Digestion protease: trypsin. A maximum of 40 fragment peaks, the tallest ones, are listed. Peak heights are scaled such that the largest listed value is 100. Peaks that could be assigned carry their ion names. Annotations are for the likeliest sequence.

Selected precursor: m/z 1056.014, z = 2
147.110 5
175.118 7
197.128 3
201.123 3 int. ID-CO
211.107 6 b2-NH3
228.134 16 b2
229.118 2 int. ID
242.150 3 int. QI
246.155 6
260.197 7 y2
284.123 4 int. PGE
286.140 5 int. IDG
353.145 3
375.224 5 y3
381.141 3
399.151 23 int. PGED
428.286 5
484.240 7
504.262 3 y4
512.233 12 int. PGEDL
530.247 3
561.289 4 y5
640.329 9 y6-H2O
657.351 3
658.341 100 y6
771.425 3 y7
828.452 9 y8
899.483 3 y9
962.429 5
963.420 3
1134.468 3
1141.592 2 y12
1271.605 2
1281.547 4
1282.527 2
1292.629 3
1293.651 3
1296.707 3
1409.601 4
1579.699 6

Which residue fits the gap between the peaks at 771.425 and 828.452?
Here the gap is 57.027, a match for glycine (G) with its residue mass of 57.021.

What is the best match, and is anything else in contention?
VQIDGLDNDGNAAGIPGEDLK, firm